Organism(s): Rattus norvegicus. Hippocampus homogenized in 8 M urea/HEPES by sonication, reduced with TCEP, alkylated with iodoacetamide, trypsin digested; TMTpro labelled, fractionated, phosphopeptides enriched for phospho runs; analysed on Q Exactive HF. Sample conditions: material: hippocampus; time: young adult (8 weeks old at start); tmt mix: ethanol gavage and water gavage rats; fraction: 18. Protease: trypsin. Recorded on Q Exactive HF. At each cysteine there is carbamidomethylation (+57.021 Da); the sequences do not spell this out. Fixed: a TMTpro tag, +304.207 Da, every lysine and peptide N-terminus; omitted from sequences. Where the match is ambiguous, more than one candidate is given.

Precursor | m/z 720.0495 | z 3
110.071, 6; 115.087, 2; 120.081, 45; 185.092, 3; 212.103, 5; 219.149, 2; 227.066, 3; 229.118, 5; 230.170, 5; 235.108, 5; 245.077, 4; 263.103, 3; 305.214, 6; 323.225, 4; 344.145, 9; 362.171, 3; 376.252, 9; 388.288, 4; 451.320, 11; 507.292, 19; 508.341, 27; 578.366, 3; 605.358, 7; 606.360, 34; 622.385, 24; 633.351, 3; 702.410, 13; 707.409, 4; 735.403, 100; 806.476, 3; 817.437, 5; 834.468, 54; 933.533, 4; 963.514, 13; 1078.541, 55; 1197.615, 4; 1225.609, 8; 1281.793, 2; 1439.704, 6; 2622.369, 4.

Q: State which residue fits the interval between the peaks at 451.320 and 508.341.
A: Observed 57.021, residue mass 57.021, matched to glycine (G).

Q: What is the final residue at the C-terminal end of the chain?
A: K = lysine.

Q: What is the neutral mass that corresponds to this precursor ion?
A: That works out to 2157.127 Da: (m/z − 1.00728) × 3.

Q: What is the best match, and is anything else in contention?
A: AMVEVEDFVDPNGK
Est. probability: 99%

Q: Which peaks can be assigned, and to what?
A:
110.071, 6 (unassigned); 115.087, 2 (unassigned); 120.081, 45 (Imm-F); 185.092, 3 (unassigned); 212.103, 5 (int. PN); 219.149, 2 (unassigned); 227.066, 3 (int. ED-H2O); 229.118, 5 (int. VE); 230.170, 5 (unassigned); 235.108, 5 (int. DF-CO); 245.077, 4 (int. ED); 263.103, 3 (int. DF); 305.214, 6 (tag ion); 323.225, 4 (unassigned); 344.145, 9 (int. VED); 362.171, 3 (int. DFV); 376.252, 9 (b1); 388.288, 4 (unassigned); 451.320, 11 (y1); 507.292, 19 (b2); 508.341, 27 (y2); 578.366, 3 (a3); 605.358, 7 (y3-NH3); 606.360, 34 (b3); 622.385, 24 (y3); 633.351, 3 (unassigned); 702.410, 13 (y4-NH3); 707.409, 4 (a4); 735.403, 100 (b4); 806.476, 3 (a5); 817.437, 5 (y5-NH3); 834.468, 54 (b5); 933.533, 4 (y6); 963.514, 13 (b6); 1078.541, 55 (b7); 1197.615, 4 (a8); 1225.609, 8 (b8); 1281.793, 2 (unassigned); 1439.704, 6 (b10); 2622.369, 4 (unassigned).

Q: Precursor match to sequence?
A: Theory gives m/z 720.0497; the error is then -0.3 ppm.